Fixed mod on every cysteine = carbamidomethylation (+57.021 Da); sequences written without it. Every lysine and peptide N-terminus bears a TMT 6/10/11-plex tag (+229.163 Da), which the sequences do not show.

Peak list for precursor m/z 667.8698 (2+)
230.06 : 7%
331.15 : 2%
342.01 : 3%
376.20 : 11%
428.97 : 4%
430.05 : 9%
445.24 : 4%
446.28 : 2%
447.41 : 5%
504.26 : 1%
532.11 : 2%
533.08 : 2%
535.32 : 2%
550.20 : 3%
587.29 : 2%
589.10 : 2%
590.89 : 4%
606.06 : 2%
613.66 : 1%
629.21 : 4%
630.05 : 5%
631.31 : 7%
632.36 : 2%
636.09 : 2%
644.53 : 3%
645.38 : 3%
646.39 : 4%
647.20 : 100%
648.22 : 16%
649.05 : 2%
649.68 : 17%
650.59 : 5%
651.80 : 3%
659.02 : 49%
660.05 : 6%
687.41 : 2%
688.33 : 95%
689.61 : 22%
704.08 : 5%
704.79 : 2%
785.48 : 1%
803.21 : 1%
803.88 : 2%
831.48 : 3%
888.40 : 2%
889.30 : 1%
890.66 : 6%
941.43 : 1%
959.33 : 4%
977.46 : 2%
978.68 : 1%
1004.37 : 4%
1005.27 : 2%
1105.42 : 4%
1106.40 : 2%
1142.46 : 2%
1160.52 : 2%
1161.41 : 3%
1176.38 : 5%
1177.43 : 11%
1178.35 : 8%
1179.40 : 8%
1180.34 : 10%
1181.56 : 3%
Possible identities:
#1 TNSDGPSAK - very strong, 99%
Formula: C50[13C]8H97N13[15N]2O20
Precursor error: +0.5 ppm
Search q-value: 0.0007
Protein's organism: Mus musculus
Order not fixed by the main ion series: P6-S7
Peak assignments:
y1	376.20
y2	447.41
y4	631.31
y5	688.33
y8	1004.37
b1	331.15
b2	445.24
b3	532.11
b4	647.20
b5	704.08
b7	888.40
b8	959.33
y2-NH3	430.05
b4-H2O	629.21
p-H2O++	659.02
y4 iso1	632.36
b4 iso1	648.22
b7 iso1	889.30
y8 iso1	1005.27

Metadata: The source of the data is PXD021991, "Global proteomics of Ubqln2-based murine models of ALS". Species in the dataset: Homo sapiens and Mus musculus. The sample: material: hippocampus; tmt channels: Ubqln2 knockout and wild type littermates mixed; method: TMT10-plex SPS-MS3, Orbitrap Fusion; fraction: 12. Peptides were produced with trypsin as the protease. How were the ions fragmented? By CID. MS2 resolution: low (0.5 m/z tolerance).